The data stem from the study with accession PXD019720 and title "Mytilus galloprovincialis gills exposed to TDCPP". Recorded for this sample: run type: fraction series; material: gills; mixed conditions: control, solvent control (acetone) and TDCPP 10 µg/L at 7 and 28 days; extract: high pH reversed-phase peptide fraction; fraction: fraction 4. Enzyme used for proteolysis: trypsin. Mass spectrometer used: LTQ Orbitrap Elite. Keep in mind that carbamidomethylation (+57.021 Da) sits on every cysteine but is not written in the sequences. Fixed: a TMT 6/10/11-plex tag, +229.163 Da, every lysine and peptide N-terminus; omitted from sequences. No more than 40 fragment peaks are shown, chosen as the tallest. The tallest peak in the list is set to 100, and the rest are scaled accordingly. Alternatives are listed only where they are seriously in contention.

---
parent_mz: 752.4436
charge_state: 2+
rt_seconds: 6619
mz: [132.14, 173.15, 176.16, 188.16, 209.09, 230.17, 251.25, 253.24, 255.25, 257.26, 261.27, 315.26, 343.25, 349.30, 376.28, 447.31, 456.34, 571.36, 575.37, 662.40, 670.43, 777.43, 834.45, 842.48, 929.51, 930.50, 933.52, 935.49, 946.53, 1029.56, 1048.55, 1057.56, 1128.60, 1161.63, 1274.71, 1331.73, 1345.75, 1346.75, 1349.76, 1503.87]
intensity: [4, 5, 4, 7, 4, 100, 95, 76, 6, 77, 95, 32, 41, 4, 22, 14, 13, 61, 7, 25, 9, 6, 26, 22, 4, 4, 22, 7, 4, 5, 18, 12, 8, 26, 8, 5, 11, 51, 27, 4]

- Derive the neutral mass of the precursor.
  1502.873 Da, from (m/z − 1.00728) × 2.

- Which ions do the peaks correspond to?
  {"y1": 376.28, "y2": 447.31, "y3": 575.37, "y4": 662.40, "y5": 777.43, "y6": 834.45, "y7": 933.52, "y8": 1048.55, "y9": 1161.63, "b1": 343.25, "b2": 456.34, "b3": 571.36, "b4": 670.43, "b6": 842.48, "b7": 929.51, "b8": 1057.56, "b9": 1128.60, "a1": 315.26, "precursor": 1503.87, "intact tag": 230.17}

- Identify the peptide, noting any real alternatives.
  IIDVGDSQAK (confidence 99%)